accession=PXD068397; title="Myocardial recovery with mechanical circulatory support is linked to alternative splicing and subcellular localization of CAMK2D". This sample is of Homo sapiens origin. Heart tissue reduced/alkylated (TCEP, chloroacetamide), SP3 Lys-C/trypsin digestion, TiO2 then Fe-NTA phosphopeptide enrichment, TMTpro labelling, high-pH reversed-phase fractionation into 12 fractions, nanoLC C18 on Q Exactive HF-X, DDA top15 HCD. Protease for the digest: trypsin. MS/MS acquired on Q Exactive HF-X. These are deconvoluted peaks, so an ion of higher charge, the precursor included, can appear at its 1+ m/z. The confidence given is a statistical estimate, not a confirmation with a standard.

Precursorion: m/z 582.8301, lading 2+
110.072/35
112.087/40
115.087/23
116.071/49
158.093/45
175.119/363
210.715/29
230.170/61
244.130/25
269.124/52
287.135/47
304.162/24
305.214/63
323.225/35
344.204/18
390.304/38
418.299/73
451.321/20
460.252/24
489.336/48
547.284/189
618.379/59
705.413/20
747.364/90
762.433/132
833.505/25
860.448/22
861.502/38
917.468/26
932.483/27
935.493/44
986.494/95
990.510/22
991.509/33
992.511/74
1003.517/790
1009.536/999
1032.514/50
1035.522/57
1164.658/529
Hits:
  (+304.21)-IAESGVER [secure]
Chemical formula: C43[13C]7H86N12[15N]2O17
Monoisotopic mass: 1163.6471 Da
Explained intensity: 42%
Bonds covered: 7 of 7
From protein: Proteasome subunit beta type-6 (PSMB6, P28072)
Specificity: one end was not made by the enzyme
Interpreted peaks:
112.087 → R-17 immonium
158.093 → y1-17
175.119 → y1
244.130 → int. SGV
287.135 → y2-17
304.162 → y2
305.214 → cleaved tag
390.304 → a1
418.299 → b1
460.252 → y4
489.336 → b2
547.284 → y5
618.379 → b3
705.413 → b4
747.364 → y7
762.433 → b5
833.505 → a6
861.502 → b6
1164.658 → precursor